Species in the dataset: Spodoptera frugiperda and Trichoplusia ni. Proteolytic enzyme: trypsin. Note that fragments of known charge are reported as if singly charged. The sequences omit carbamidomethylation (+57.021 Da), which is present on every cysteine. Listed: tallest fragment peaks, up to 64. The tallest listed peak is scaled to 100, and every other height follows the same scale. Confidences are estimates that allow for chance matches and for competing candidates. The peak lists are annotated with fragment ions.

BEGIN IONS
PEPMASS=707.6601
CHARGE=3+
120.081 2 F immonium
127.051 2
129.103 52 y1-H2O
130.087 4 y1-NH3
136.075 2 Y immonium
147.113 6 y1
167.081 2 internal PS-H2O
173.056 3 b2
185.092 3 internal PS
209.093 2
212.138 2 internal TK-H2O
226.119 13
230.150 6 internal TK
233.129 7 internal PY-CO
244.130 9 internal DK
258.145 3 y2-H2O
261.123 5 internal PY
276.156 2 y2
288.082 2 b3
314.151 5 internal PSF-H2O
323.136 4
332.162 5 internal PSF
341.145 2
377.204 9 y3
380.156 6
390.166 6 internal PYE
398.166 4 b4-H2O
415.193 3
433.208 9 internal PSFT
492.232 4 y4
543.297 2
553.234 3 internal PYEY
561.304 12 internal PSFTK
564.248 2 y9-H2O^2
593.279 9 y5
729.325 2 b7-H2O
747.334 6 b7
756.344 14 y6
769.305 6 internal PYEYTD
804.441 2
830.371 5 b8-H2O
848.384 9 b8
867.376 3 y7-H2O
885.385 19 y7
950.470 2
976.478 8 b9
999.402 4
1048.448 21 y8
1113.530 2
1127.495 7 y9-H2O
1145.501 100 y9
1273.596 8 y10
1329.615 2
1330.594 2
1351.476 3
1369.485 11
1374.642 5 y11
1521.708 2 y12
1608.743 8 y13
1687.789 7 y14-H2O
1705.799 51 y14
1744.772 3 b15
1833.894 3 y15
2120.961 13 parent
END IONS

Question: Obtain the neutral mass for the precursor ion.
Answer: Using (m/z − 1.00728) × 3, the mass is 2119.958 Da.

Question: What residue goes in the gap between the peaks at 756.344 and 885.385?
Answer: The gap is 129.041, which matches glutamate (E), residue mass 129.043.

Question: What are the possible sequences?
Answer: GDDKPSFTKPYEYTDTEK [confident, 99%]